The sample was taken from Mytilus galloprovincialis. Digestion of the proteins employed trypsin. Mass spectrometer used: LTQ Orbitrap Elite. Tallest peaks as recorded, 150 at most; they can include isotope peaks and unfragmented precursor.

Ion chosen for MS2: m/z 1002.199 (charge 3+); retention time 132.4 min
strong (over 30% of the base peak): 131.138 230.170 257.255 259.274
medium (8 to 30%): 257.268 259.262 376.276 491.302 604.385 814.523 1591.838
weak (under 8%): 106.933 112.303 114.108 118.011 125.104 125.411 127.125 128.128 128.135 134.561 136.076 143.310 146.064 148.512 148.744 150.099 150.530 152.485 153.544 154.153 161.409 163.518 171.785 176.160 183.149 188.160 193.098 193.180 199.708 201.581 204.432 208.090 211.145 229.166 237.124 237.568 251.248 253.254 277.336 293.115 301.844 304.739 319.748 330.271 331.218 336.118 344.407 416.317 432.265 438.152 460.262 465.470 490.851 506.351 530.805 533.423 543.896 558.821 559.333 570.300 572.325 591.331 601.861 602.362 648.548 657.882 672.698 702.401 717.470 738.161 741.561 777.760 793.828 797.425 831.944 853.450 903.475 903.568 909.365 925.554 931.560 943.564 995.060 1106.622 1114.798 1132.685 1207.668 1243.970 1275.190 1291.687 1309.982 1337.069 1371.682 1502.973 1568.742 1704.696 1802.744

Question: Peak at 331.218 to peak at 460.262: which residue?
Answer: Measured gap 129.044 versus residue mass 129.043: a match to glutamate (E).

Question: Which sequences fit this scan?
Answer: [TMT6plex]-TENK[TMT6plex]EM[Oxidation]IGYDAATYEPLLDK[TMT6plex]
Match probability: 99%
Not ruled out: none

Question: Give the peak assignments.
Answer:
y_1: 376.276
y_2: 491.302
y_3: 604.385
y_4: 717.470
y_5: 814.523
y_6: 943.564
y_7: 1106.622
y_8: 1207.668
b_1: 331.218
b_2: 460.262
b_4: 931.560
b_5^2+: 530.805
y_6-H2O: 925.554
b_10-CH4SO: 1591.838
a_2: 432.265
a_4: 903.568
int GYD: 336.118
Y immonium: 136.076
tag ion: 230.170
reporter ion: 127.125
reporter ion: 128.128
reporter ion: 128.135
reporter ion: 131.138

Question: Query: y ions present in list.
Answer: y1, y2, y3, y4, y5, y6, y7 and y8.

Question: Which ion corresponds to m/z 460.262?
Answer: The identity of the m/z 460.262 peak is b_2: the first 2 residues (TE), charge 1+.

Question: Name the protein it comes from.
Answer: Collagen, type VI, alpha (MGAL_10B062015, A0A8B6DPQ7), residues 96 to 115 (other genes whose proteins hold it: 1).